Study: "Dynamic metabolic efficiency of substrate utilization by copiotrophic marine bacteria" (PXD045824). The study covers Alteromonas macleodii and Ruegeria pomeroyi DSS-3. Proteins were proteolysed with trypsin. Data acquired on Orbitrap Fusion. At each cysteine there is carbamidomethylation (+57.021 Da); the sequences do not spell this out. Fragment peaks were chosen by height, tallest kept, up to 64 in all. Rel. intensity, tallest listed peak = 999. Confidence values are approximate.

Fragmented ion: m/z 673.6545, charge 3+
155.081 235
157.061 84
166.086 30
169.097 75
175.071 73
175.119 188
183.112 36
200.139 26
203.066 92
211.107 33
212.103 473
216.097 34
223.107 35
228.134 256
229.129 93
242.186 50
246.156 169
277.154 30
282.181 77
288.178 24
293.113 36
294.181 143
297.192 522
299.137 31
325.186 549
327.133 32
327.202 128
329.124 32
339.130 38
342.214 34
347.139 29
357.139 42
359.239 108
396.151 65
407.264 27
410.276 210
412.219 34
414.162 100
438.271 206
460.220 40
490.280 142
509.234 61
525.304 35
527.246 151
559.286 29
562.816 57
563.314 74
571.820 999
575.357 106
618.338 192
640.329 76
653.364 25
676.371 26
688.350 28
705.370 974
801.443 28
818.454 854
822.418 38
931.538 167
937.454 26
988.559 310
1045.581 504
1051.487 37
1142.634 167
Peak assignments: {"166.086": "y1 +F", "294.181": "y2 +K", "407.264": "y3 +L", "575.357": "y5 +PA", "288.178": "y5²⁺", "822.418": "y7 +SC", "937.454": "y8 +D", "1051.487": "y9 +N", "228.134": "b2 +LN", "327.202": "b3 +V", "676.371": "b6 +VSY", "277.154": "y2-NH3", "460.220": "y8-H2O²⁺", "211.107": "b2-NH3", "200.139": "a2"}
Candidates:
1. LNVVSYYENDSCPALKF, 0.90
Modifications: only the fixed ones
Calculated mass: 2017.9455 Da
Precursor mass error: -1.9 ppm
Cleavages seen: 10 of 16
Protein match: Sugar ABC transporter, periplasmic sugar-binding protein (SPO0379, Q5LXG2)
Precursor neutral mass: 2017.942 Da
Another precursor seems to contribute: SDPGGLLSQMLAR [z=2] - y1 175.119, b2 203.066, y2 246.156, b4 357.139, y3 359.239, b5 414.162, y4 490.280, b6 527.246, y5 618.338, b7 640.329, y6 705.370, y7 818.454, y8 931.538, y9 988.559, y10 1045.581, y11 1142.634